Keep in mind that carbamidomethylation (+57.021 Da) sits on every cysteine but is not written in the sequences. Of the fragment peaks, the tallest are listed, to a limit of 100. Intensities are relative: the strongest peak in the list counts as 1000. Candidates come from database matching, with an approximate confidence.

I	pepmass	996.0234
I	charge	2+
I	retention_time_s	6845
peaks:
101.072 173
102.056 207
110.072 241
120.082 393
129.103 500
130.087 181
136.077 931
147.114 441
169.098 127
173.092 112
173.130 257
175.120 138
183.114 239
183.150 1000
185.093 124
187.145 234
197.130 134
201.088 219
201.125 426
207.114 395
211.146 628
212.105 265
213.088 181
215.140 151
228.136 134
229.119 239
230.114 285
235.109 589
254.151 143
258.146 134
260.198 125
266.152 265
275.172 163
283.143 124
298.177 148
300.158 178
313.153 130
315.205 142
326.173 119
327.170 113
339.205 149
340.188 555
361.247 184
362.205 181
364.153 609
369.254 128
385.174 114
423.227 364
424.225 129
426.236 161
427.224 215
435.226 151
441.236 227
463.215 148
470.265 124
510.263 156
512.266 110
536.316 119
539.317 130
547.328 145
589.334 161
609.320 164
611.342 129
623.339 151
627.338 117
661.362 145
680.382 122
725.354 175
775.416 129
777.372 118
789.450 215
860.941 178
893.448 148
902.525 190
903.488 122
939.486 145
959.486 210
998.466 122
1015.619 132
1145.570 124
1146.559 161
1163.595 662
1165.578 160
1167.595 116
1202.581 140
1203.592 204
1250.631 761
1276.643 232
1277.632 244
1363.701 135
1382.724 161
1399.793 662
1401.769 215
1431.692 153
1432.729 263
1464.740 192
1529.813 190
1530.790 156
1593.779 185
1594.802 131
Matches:
  YAEVEPDTALLSINSIQK	confident, 98%
Share of listed intensity explained: 30%; Bonds covered: 10 of 17; Taxon: Candida albicans; Precursor neutral mass: 1990.032 Da; Order not shown by the fragments: Y1-A2, P6-A9, S12-I13, N14-I16
Annotated peaks: immonium Y (136.077), y13 (1399.793), b3 (364.153), b2 (235.109), y1-18 (129.103), y1 (147.114), a2 (207.114), y7 (789.450), immonium E (102.056), b11 M+1 (1203.592), y8 (902.525), y1-17 (130.087), AEV internal (300.158), immonium Q (101.072), y2 (275.172), y5 (589.334), a4 (435.226), b4 (463.215), b11 (1202.581), y2-17 (258.146), y9 (1015.619), PDTALL internal (611.342), VEP internal (326.173), PDTA internal (385.174)
Probably mixed in: VSPIETISPYQNNWTIK, charge 2, m/z 995.52; its peaks: y2 (260.198), y3 (361.247), y4 (547.328), b6 (627.338), y6 (775.416), y9 (1163.595), y11 (1363.701)

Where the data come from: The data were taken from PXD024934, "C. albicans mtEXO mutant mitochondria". Organism of origin: Candida albicans. Recorded for this sample: material: isolated mitochondria; extract: FASP trypsin digest. Enzyme: trypsin. Fragmentation was carried out by HCD, with LTQ Orbitrap Elite as the instrument.